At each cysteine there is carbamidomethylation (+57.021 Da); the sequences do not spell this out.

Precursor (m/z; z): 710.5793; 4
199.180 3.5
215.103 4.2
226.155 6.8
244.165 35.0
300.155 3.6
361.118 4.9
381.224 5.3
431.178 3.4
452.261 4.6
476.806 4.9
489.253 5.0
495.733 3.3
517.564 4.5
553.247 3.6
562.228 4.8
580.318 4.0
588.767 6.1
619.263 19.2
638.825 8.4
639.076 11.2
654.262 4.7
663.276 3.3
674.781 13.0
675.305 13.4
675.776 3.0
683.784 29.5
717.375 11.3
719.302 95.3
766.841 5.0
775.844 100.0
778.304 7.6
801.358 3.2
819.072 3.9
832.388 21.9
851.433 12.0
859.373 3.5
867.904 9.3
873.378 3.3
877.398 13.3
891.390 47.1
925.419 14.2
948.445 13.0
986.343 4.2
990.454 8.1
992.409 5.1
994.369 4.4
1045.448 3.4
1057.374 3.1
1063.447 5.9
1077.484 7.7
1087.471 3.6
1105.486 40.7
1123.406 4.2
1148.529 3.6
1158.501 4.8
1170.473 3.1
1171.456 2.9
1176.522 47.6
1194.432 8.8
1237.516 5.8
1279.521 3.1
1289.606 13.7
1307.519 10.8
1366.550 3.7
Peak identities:
* 244.165 = y2 +PK
* 381.224 = y3 +H
* 452.261 = y4 +A
* 580.318 = y5 +Q
* 717.375 = y6 +H
* 948.445 = y8 +AC
* 1077.484 = y9 +E
* 1237.516 = y10 +C
* 619.263 = y10++
* 1366.550 = y11 +E
* 683.784 = y11++
* 719.302 = y12++ +A
* 775.844 = y13++ +L
* 517.564 = y13+++
* 832.388 = y14++ +I
* 867.904 = y15++ +A
* 925.419 = y16++ +D
* 489.253 = b4
* 891.390 = b8
* 990.454 = b9 +V
* 1105.486 = b10 +D
* 1176.522 = b11 +A
* 1289.606 = b12 +I
* 226.155 = y2-H2O
* 674.781 = y11-H2O++
* 766.841 = y13-H2O++
* 873.378 = b8-H2O
* 1087.471 = b10-H2O
* 1158.501 = b11-H2O
* 1148.529 = a11
* 215.103 = int. DV
* 300.155 = int. DAI
* 361.118 = int. AEC
* 431.178 = int. TDVD
* 562.228 = int. PMFGE
* 663.276 = int. PMFGET
Call: LPMFGETDVDAILAECEACHQAHPK
Confidence in the match: good, 85%
Other contenders: PLMFGETDVDAILAECEACHQAHPK [speculative, 15%]
PTMs: only the fixed ones
Theoretical neutral mass: 2838.2775 Da
Precursor mass error: +3.7 ppm
Matched intensity: 79%
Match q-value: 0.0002
Precursor neutral mass: 2838.288 Da
Residues whose order the peaks leave open: L1-F4, G5-D8, A18-C19, P24-K25

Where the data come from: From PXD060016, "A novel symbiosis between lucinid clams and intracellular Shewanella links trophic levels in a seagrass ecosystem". Conditions of this sample: organism: Loripes orbiculatus with symbionts (Candidatus Thiodiazotropha taylori, Shewanella sp.); material: gill tissue; setting: intertidal seagrass sediment. The protein sample was treated with trypsin for digestion. Instrument used: Q Exactive HF. Fragmentation used: HCD.